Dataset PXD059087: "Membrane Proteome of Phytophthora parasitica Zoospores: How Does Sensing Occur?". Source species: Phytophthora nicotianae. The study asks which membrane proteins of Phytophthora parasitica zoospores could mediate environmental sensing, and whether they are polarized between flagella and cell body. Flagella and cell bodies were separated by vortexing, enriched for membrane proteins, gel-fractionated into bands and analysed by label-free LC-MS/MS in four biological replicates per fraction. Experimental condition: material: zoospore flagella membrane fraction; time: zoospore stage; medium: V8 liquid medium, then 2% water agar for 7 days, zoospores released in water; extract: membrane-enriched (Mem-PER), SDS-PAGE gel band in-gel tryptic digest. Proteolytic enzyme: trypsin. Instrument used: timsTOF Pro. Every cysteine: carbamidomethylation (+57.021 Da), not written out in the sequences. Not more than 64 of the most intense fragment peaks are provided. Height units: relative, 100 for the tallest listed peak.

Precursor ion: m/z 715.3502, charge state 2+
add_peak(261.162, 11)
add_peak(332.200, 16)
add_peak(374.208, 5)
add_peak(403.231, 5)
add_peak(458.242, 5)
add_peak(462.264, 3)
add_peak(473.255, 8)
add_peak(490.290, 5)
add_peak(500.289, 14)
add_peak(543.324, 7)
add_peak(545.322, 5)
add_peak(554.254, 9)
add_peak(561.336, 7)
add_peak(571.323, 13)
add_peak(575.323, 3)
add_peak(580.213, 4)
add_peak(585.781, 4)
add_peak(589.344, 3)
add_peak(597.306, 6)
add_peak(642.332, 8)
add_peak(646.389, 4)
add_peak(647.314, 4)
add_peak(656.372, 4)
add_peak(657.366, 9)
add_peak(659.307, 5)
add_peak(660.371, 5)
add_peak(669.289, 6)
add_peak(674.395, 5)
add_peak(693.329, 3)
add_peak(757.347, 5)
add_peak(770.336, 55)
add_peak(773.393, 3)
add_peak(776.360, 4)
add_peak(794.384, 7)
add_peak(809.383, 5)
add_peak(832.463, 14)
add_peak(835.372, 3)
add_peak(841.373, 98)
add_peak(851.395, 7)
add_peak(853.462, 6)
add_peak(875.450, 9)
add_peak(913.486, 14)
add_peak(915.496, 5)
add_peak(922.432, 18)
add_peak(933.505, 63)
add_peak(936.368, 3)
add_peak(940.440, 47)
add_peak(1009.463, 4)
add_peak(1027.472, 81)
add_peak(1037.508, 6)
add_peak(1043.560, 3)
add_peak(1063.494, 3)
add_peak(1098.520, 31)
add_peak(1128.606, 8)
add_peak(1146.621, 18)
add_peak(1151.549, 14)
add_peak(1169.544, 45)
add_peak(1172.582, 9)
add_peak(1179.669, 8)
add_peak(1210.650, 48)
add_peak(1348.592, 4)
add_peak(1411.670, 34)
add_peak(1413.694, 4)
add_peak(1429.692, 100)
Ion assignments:
m/z 261.16: b2
m/z 332.20: b3
m/z 403.23: b4
m/z 554.25: y4
m/z 571.32: b6-H2O
m/z 589.34: b6
m/z 660.37: b7
m/z 669.29: y5
m/z 770.34: y6
m/z 841.37: y7
m/z 922.43: y8-H2O
m/z 940.44: y8
m/z 1009.46: y9-H2O
m/z 1027.47: y9
m/z 1098.52: y10
m/z 1151.55: y11-H2O
m/z 1169.54: y11
Candidate sequences:
#1 FLAASVATDYDTR, probability 99%
Chemical formula: C63H96N16O22; Theoretical neutral mass: 1428.6885 Da; Share of listed intensity explained: 47%; Bond coverage: 8 of 12; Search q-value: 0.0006; Protein match: ORM1 protein 2 (AM587_10015394, W2L589); Specificity: one end was not made by the enzyme